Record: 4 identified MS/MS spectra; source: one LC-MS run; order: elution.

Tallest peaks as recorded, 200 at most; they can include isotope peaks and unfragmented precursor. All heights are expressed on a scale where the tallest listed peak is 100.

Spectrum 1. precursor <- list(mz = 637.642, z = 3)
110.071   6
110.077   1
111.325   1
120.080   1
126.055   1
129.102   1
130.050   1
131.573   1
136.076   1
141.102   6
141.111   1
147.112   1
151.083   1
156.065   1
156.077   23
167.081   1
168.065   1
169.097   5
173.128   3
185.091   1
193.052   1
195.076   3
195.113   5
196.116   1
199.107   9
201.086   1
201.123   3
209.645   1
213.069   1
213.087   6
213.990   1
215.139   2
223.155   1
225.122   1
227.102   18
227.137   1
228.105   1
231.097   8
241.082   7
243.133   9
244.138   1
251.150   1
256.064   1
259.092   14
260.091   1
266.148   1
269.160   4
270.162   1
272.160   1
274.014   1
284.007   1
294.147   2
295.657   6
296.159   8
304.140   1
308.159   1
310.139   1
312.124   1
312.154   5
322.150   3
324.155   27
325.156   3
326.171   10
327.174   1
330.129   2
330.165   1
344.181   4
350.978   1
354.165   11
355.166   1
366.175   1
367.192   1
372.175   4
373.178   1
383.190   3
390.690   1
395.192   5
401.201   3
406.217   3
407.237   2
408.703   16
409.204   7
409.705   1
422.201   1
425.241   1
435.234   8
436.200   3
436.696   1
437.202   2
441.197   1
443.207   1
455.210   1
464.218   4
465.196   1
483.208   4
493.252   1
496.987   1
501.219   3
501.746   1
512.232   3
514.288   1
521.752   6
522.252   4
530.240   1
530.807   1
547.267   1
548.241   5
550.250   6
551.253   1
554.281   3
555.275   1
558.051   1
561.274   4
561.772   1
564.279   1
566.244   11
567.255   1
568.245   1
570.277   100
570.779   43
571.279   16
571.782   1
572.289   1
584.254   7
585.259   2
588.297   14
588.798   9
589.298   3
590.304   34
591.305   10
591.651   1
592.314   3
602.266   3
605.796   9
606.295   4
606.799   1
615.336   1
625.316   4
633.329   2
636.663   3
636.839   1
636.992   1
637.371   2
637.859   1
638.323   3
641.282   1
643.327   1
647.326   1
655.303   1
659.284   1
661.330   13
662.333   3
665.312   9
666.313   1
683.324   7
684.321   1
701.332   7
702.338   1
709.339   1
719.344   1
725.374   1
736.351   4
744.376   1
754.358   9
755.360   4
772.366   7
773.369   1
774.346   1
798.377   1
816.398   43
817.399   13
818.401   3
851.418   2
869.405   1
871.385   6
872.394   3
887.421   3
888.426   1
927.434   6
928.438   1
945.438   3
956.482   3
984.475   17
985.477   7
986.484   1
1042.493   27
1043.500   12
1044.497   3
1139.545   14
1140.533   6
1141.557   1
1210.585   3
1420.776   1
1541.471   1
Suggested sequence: EELETVAPPEPEPSHIH
Estimated probability: 99%
Interpreted peaks: 156.077 -> y1 | 269.160 -> y2 | 406.217 -> y3 | 493.252 -> y4 | 590.304 -> y5 | 295.657 -> y5 2+ | 719.344 -> y6 | 816.398 -> y7 | 408.703 -> y7 2+ | 945.438 -> y8 | 1042.493 -> y9 | 521.752 -> y9 2+ | 1139.545 -> y10 | 570.277 -> y10 2+ | 1210.585 -> y11 | 605.796 -> y11 2+ | 259.092 -> b2 | 372.175 -> b3 | 501.219 -> b4 | 602.266 -> b5 | 701.332 -> b6 | 772.366 -> b7 | 251.150 -> y2-H2O | 927.434 -> y8-H2O | 464.218 -> y8-H2O 2+ | 561.274 -> y10-H2O 2+ | 241.082 -> b2-H2O | 354.165 -> b3-H2O | 483.208 -> b4-H2O | 584.254 -> b5-H2O | 683.324 -> b6-H2O | 754.358 -> b7-H2O | 851.418 -> b8-H2O | 231.097 -> a2 | 344.181 -> a3 | 744.376 -> a7 | 141.102 -> internal AP-CO | 167.081 -> internal PS-H2O | 169.097 -> internal AP | 173.128 -> internal TV-CO | 185.091 -> internal PS | 195.113 -> internal PP | 199.107 -> internal PE-CO | 201.123 -> internal TV | 215.139 -> internal EL-CO | 225.122 -> internal EL-H2O | 227.102 -> internal PE | 243.133 -> internal EL | 266.148 -> internal APP | 272.160 -> internal TVA | 304.140 -> internal PSH-H2O | 312.154 -> internal ETV-H2O | 322.150 -> internal PSH | 324.155 -> internal PPE | 330.165 -> internal ETV | 395.192 -> internal APPE | 401.201 -> internal ETVA | 435.234 -> internal PSHI | 548.241 -> internal PEPSH | 550.250 -> internal PPEPE | 661.330 -> internal PEPSHI | 110.071 -> immonium H | 196.116 -> internal PP M+1 | 228.105 -> internal PE M+1 | 244.138 -> internal EL M+1 | 270.162 -> y2 M+1 | 325.156 -> internal PPE M+1 | 355.166 -> b3-H2O M+1 | 373.178 -> b3 M+1 | 409.204 -> y7 2+ M+1 | 409.705 -> y7 2+ M+2 | 522.252 -> y9 2+ M+1 | 551.253 -> internal PPEPE M+1 | 561.772 -> y10-H2O 2+ M+1 | 570.779 -> y10 2+ M+1 | 571.279 -> y10 2+ M+2 | 571.782 -> y10 2+ M+3 | 585.259 -> b5-H2O M+1 | 591.305 -> y5 M+1 | 592.314 -> y5 M+2 | 606.295 -> y11 2+ M+1 | 606.799 -> y11 2+ M+2 | 662.333 -> internal PEPSHI M+1 | 684.321 -> b6-H2O M+1 | 702.338 -> b6 M+1 | 755.360 -> b7-H2O M+1 | 773.369 -> b7 M+1 | 817.399 -> y7 M+1 | 818.401 -> y7 M+2 | 928.438 -> y8-H2O M+1 | 1043.500 -> y9 M+1 | 1044.497 -> y9 M+2

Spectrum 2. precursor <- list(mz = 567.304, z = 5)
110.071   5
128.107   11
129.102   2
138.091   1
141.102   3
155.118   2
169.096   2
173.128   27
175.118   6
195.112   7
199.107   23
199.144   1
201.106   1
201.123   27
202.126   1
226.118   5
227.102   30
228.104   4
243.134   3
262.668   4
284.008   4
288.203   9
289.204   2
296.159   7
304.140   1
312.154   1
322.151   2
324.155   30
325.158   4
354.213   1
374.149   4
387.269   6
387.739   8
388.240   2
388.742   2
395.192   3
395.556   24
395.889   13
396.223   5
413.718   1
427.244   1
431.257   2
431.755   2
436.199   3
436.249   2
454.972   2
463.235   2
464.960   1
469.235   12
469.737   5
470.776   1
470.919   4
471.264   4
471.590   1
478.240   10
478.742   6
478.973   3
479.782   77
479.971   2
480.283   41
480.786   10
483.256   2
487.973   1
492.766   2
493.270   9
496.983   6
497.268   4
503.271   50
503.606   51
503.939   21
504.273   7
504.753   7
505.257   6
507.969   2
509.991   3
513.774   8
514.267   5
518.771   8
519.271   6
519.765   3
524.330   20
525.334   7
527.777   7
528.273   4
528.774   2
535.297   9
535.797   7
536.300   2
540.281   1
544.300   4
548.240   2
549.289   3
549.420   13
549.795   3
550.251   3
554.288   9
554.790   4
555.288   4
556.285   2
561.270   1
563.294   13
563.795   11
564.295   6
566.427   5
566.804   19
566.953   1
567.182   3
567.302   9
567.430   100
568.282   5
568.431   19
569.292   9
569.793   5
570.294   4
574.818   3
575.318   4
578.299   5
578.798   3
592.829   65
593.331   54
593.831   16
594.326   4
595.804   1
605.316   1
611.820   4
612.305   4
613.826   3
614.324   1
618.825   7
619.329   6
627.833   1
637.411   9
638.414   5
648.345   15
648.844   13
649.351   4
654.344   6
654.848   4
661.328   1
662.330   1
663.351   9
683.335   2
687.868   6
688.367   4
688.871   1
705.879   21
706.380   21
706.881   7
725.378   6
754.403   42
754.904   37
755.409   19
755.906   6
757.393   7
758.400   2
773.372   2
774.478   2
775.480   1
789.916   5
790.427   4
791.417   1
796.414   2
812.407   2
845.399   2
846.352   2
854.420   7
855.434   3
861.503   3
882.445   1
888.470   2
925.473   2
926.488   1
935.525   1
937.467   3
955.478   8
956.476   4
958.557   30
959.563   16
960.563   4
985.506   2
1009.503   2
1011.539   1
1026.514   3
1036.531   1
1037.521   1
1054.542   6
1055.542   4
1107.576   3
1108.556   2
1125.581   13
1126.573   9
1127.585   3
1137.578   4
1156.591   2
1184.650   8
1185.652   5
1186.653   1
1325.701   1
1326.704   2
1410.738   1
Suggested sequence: VTPQKEELETVAPPEPEPSHIHVLR
Estimated probability: 99%
Interpreted peaks: 175.118 -> y1 | 288.203 -> y2 | 387.269 -> y3 | 524.330 -> y4 | 262.668 -> y4 2+ | 637.411 -> y5 | 774.478 -> y6 | 387.739 -> y6 2+ | 861.503 -> y7 | 431.257 -> y7 2+ | 958.557 -> y8 | 479.782 -> y8 2+ | 544.300 -> y9 2+ | 1184.650 -> y10 | 592.829 -> y10 2+ | 395.556 -> y10 3+ | 1410.738 -> y12 | 705.879 -> y12 2+ | 470.919 -> y12 3+ | 754.403 -> y13 2+ | 503.271 -> y13 3+ | 789.916 -> y14 2+ | 201.123 -> b2 | 812.407 -> b7 | 1054.542 -> b9 | 527.777 -> b9 2+ | 578.299 -> b10 2+ | 627.833 -> b11 2+ | 1325.701 -> b12 | 663.351 -> b12 2+ | 470.776 -> y8-H2O 2+ | 471.264 -> y8-NH3 2+ | 535.297 -> y9-H2O 2+ | 648.345 -> y11-H2O 2+ | 1036.531 -> b9-H2O | 1037.521 -> b9-NH3 | 518.771 -> b9-H2O 2+ | 1137.578 -> b10-H2O | 569.292 -> b10-H2O 2+ | 618.825 -> b11-H2O 2+ | 654.344 -> b12-H2O 2+ | 173.128 -> a2 | 567.302 -> p 5+ | 141.102 -> internal AP-CO | 169.096 -> internal AP | 195.112 -> internal PP | 199.107 -> internal TP | 226.118 -> internal PQ | 227.102 -> internal PE | 243.134 -> internal EL | 304.140 -> internal PSH-H2O | 322.151 -> internal PSH | 324.155 -> internal PPE | 354.213 -> internal PQK | 395.192 -> internal APPE | 483.256 -> internal PQKE | 550.251 -> internal PPEPE | 661.328 -> internal PEPSHI | 725.378 -> internal PQKEEL | 110.071 -> immonium H | 202.126 -> b2 M+1 | 228.104 -> internal PE M+1 | 289.204 -> y2 M+1 | 325.158 -> internal PPE M+1 | 388.240 -> y6 2+ M+1 | 388.742 -> y6 2+ M+2 | 395.889 -> y10 3+ M+1 | 396.223 -> y10 3+ M+2 | 480.283 -> y8 2+ M+1 | 480.786 -> y8 2+ M+2 | 503.606 -> y13 3+ M+1 | 503.939 -> y13 3+ M+2 | 504.273 -> y13 3+ M+3 | 519.271 -> b9-H2O 2+ M+1 | 525.334 -> y4 M+1 | 535.797 -> y9-H2O 2+ M+1 | 536.300 -> y9-H2O 2+ M+2 | 569.793 -> b10-H2O 2+ M+1 | 570.294 -> b10-H2O 2+ M+2 | 578.798 -> b10 2+ M+1 | 593.331 -> y10 2+ M+1 | 593.831 -> y10 2+ M+2 | 619.329 -> b11-H2O 2+ M+1 | 638.414 -> y5 M+1 | 648.844 -> y11-H2O 2+ M+1 | 649.351 -> y11-H2O 2+ M+2 | 654.848 -> b12-H2O 2+ M+1 | 706.380 -> y12 2+ M+1 | 706.881 -> y12 2+ M+2 | 754.904 -> y13 2+ M+1 | 755.409 -> y13 2+ M+2 | 755.906 -> y13 2+ M+3 | 775.480 -> y6 M+1 | 959.563 -> y8 M+1 | 960.563 -> y8 M+2 | 1055.542 -> b9 M+1 | 1185.652 -> y10 M+1 | 1186.653 -> y10 M+2 | 1326.704 -> b12 M+1

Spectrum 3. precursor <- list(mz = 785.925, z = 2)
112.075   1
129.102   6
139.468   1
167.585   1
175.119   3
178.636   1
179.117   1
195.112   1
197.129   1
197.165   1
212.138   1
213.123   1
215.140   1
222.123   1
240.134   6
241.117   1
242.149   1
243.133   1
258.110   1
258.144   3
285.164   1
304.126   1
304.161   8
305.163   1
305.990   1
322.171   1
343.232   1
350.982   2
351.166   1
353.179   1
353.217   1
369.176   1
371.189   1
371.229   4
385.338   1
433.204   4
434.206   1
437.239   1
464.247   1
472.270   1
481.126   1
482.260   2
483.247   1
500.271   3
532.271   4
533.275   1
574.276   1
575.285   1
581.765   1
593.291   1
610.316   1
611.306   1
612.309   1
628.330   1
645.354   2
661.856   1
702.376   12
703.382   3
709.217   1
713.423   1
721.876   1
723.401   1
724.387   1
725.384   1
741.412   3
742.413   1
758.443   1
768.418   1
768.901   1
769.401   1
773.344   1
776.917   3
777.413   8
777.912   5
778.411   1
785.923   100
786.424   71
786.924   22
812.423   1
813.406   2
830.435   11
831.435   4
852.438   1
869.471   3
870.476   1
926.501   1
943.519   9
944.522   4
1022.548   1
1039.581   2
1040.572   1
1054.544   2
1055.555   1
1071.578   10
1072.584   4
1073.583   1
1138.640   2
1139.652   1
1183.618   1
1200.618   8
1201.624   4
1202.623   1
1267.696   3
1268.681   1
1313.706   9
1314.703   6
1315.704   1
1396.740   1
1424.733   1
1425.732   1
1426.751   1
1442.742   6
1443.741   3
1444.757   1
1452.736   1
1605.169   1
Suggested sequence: KELEQLQGLVEER
Estimated probability: 99%
Interpreted peaks: 175.119 -> y1 | 304.161 -> y2 | 433.204 -> y3 | 532.271 -> y4 | 645.354 -> y5 | 702.376 -> y6 | 830.435 -> y7 | 943.519 -> y8 | 1071.578 -> y9 | 1200.618 -> y10 | 1313.706 -> y11 | 1442.742 -> y12 | 721.876 -> y12 2+ | 258.144 -> b2 | 371.229 -> b3 | 500.271 -> b4 | 628.330 -> b5 | 741.412 -> b6 | 869.471 -> b7 | 926.501 -> b8 | 1039.581 -> b9 | 1138.640 -> b10 | 1267.696 -> b11 | 1396.740 -> b12 | 812.423 -> y7-H2O | 813.406 -> y7-NH3 | 1054.544 -> y9-NH3 | 1424.733 -> y12-H2O | 1425.732 -> y12-NH3 | 240.134 -> b2-H2O | 241.117 -> b2-NH3 | 353.217 -> b3-H2O | 482.260 -> b4-H2O | 483.247 -> b4-NH3 | 610.316 -> b5-H2O | 611.306 -> b5-NH3 | 723.401 -> b6-H2O | 724.387 -> b6-NH3 | 852.438 -> b7-NH3 | 1022.548 -> b9-NH3 | 343.232 -> a3 | 713.423 -> a6 | 776.917 -> p-H2O 2+ | 777.413 -> p-NH3 2+ | 785.923 -> p 2+ | 215.140 -> internal EL-CO | 242.149 -> internal QL | 243.133 -> internal EL | 258.110 -> internal EQ | 353.179 -> internal LEQ-H2O | 371.189 -> internal LEQ | 305.163 -> y2 M+1 | 434.206 -> y3 M+1 | 533.275 -> y4 M+1 | 612.309 -> b5-NH3 M+1 | 703.382 -> y6 M+1 | 725.384 -> b6-NH3 M+1 | 742.413 -> b6 M+1 | 777.912 -> p-NH3 2+ M+1 | 778.411 -> p-NH3 2+ M+2 | 786.424 -> p 2+ M+1 | 786.924 -> p 2+ M+2 | 831.435 -> y7 M+1 | 870.476 -> b7 M+1 | 944.522 -> y8 M+1 | 1055.555 -> y9-NH3 M+1 | 1072.584 -> y9 M+1 | 1073.583 -> y9 M+2 | 1139.652 -> b10 M+1 | 1201.624 -> y10 M+1 | 1202.623 -> y10 M+2 | 1314.703 -> y11 M+1 | 1315.704 -> y11 M+2 | 1443.741 -> y12 M+1

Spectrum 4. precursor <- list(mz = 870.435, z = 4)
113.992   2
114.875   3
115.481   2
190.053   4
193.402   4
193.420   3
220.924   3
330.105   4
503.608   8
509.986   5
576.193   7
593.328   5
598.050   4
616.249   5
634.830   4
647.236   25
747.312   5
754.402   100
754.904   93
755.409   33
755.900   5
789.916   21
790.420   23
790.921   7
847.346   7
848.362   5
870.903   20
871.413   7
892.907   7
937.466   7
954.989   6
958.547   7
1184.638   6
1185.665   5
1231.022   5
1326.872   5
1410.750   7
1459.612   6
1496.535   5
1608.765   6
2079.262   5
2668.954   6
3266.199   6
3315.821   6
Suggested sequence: (ac)-M(ox)EEQAVTPQKEELETVAPPEPEPSHIHVLR
Estimated probability: 90%
Interpreted peaks: 958.547 -> y8 | 1184.638 -> y10 | 1410.750 -> y12 | 754.402 -> y13 2+ | 789.916 -> y14 2+ | 190.053 -> b1 | 576.193 -> b4 | 647.236 -> b5 | 847.346 -> b7 | 892.907 -> b15-NH3 2+ | 754.904 -> y13 2+ M+1 | 755.409 -> y13 2+ M+2 | 790.420 -> y14 2+ M+1 | 790.921 -> y14 2+ M+2

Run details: The sample was prepared from Homo sapiens. Peptide fragmentation: HCD.